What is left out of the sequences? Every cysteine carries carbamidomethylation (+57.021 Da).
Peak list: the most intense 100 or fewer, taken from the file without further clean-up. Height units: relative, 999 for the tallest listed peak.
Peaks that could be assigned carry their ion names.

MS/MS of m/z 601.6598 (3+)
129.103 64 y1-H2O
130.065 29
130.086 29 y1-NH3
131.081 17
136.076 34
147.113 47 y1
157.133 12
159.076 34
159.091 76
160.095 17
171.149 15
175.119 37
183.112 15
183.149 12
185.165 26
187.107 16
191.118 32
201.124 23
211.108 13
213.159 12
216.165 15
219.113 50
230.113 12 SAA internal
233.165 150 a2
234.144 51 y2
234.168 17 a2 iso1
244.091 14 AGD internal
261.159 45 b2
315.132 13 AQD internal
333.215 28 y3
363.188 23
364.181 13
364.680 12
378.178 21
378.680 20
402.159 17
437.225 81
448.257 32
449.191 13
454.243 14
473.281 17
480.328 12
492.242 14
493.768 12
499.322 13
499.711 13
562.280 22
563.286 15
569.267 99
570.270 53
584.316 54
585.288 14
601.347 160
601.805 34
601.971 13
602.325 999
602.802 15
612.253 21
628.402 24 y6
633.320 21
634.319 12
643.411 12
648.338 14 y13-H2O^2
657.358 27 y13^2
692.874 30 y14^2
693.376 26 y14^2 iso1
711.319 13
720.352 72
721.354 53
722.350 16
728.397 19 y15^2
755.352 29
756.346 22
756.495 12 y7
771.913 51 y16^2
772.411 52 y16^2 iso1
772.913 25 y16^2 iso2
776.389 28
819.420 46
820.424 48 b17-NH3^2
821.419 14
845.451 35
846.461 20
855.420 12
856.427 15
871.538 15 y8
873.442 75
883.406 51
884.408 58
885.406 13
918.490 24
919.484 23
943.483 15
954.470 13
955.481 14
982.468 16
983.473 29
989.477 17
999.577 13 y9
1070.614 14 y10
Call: FLSAAGDAAQDKPVVVSK, probability 99%
Mods: none
Formula: C80H131N21O26
Share of listed intensity explained: 21%
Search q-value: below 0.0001
From protein: Multifunctional pyrimidine synthesis protein (PYR1-3, D7FRF3)
Protein positions: 969-986
Precursor neutral mass: 1801.958 Da
Order taken from the database: F1-L2, G6-A8, P13-V15
Another precursor seems to contribute: RAPEDWQVVSAAQSEK/3 at m/z 600.97, with 363.188 [y3] | 454.243 [b4] | 562.280 [y5] | 569.267 [b5] | 633.320 [y6] | 720.352 [y7] | 819.420 [y8] | 883.406 [b7] | 918.490 [y9] | 982.468 [b8]

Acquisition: Derived from Ectocarpus siliculosus. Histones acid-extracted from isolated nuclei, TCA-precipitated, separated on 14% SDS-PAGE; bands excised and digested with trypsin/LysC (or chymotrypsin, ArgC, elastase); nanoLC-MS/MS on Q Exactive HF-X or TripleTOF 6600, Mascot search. Sample details: strain: Ec32; material: histones from isolated nuclei; extract: acid-extracted histones, SDS-PAGE gel band, protease digest. Digested with trypsin. How were the spectra acquired? On Q Exactive HF-X, using HCD.